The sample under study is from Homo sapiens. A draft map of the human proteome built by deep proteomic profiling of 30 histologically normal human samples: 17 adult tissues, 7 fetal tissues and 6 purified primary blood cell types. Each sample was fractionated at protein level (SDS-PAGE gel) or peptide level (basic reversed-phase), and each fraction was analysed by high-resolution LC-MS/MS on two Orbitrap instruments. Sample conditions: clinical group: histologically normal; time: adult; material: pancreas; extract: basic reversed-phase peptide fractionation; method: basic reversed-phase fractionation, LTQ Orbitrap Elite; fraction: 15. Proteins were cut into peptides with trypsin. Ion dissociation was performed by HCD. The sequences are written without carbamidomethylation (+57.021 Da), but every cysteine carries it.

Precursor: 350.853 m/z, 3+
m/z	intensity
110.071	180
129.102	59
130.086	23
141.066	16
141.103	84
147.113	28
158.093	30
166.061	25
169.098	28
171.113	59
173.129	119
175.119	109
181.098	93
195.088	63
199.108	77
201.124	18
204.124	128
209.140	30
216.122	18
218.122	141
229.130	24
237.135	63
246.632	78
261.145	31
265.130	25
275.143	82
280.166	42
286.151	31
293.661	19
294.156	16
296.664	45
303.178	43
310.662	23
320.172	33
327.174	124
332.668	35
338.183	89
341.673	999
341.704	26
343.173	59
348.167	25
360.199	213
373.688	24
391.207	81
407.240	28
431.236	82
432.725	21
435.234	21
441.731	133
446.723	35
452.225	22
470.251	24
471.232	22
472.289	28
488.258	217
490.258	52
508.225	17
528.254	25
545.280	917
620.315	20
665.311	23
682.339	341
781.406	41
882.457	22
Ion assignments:
175.119	y1
303.178	y3
360.199	y4
431.236	y5
216.122	y5(2+)
488.258	y6
545.280	y7
682.339	y8
341.673	y8(2+)
781.406	y9
391.207	y9(2+)
882.457	y10
441.731	y10(2+)
490.258	y11(2+)
327.174	y11(3+)
169.098	b2
620.315	b7
310.662	b7(2+)
158.093	y1-NH3
229.130	y2-NH3
286.151	y3-NH3
343.173	y4-NH3
471.232	y6-NH3
528.254	y7-NH3
665.311	y8-NH3
432.725	y10-H2O(2+)
141.103	a2
171.113	int(PT-CO)
173.129	int(TV-CO)
181.098	int(PT-H2O)
195.088	int(HG)
199.108	int(PT)
201.124	int(TV)
209.140	int(VH-CO)
237.135	int(VH)
294.156	int(VHG)
320.172	int(TVH-H2O)
338.183	int(TVH)
435.234	int(PTVH)
110.071	imm. H
Shortlist:
* APTVHGGAGGAR, 99%
Theoretical neutral mass: 1049.5366 Da; Explained intensity: 82%; Cleavages seen: 10 of 11; Order not shown by the fragments: G10-A11